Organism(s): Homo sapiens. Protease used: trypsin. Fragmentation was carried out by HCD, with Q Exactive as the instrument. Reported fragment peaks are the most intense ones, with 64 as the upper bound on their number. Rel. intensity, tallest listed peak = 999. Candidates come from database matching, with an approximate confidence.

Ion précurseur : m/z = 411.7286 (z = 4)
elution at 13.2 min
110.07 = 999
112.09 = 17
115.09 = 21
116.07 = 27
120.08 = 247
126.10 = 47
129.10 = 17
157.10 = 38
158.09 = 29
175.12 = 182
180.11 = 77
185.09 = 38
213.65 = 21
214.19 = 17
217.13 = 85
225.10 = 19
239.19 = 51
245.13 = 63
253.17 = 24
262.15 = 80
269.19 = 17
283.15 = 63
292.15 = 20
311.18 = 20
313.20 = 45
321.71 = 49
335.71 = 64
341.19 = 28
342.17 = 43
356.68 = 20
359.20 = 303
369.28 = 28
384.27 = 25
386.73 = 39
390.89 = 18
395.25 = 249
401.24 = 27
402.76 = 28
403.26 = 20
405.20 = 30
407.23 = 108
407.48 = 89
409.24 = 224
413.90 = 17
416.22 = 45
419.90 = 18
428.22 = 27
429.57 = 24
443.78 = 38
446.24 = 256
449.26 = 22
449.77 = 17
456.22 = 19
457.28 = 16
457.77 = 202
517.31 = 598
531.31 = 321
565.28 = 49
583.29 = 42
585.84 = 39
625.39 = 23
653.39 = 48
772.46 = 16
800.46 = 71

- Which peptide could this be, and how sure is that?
  IRRPFFPFHSPSR 99%

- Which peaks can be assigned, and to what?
  imm. H 110.07 | imm. R-17 112.09 | imm. F 120.08 | int. SP-28 157.10 | y1-17 158.09 | y1 175.12 | y3^2 180.11 | int. SP 185.09 | b3^2 213.65 | int. HS 225.10 | y2-17 245.13 | b2-17 253.17 | y2 262.15 | y5-18^2 283.15 | y5^2 292.15 | b5^2 335.71 | y3-18 341.19 | y3-17 342.17 | y6-18^2 356.68 | y3 359.20 | y7-18^2 405.20 | p-18^4 407.23 | p-17^4 407.48 | b6^2 409.24 | y4-18 428.22 | y4 446.24 | b7-17^2 449.26 | b7^2 457.77 | b8^2 531.31 | y5-18 565.28 | y5 583.29 | b5-17 653.39 | b6-17 800.46

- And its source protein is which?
  Alpha-crystallin B chain (CRYAB, P02511), residues 10 to 22.

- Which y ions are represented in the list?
  y1, y2, y3, y4 and y5.